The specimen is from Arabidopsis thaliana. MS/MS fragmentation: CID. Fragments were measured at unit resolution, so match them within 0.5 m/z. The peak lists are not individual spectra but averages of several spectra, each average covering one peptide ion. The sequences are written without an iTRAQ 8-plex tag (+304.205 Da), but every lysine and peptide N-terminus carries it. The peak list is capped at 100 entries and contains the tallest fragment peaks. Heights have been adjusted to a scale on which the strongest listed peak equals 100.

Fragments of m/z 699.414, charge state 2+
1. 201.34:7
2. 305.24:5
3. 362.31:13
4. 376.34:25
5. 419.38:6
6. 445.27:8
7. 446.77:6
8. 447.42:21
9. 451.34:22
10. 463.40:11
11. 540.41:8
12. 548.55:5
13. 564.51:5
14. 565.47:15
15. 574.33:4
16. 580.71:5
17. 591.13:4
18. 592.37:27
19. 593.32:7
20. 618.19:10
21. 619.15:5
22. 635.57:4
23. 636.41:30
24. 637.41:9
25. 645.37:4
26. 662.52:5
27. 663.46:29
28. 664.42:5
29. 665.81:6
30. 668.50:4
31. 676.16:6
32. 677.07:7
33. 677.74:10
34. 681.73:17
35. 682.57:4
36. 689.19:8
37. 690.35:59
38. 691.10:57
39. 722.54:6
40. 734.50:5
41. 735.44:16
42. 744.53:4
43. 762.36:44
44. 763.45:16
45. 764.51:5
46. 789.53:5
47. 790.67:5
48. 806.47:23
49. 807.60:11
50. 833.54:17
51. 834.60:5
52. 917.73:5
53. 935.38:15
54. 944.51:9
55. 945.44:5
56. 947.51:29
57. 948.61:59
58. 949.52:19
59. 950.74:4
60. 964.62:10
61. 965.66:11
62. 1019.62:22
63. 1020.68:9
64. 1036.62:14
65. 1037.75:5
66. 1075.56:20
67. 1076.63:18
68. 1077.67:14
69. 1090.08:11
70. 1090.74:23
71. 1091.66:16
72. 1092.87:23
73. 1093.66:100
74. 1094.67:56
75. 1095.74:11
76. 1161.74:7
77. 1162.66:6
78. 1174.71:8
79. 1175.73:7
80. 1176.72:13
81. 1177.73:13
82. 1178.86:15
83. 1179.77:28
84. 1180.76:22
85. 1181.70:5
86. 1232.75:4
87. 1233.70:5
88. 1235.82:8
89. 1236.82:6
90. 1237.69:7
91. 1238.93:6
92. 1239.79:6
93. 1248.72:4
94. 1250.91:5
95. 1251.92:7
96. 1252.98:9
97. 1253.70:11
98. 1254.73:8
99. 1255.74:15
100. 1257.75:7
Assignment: GTEAVANK
Chance of being right: 0.99
Matched intensity: 33% | Bonds covered: 7 of 7 | Protein's organism: Arabidopsis thaliana
Annotation: 362.31 [b1] | 445.27 [b2-18] | 451.34 [y1] | 463.40 [b2] | 565.47 [y2] | 574.33 [b3-18] | 592.37 [b3] | 593.32 [b3 M+1] | 636.41 [y3] | 637.41 [y3 M+1] | 645.37 [b4-18] | 663.46 [b4] | 664.42 [b4 M+1] | 690.35 [precursor-18^2+] | 735.44 [y4] | 744.53 [b5-18] | 762.36 [b5] | 763.45 [b5 M+1] | 789.53 [y5-17] | 806.47 [y5] | 807.60 [y5 M+1] | 833.54 [b6] | 834.60 [b6 M+1] | 947.51 [b7] | 1019.62 [y7-17] | 1020.68 [y7-17 M+1] | 1036.62 [y7] | 1037.75 [y7 M+1]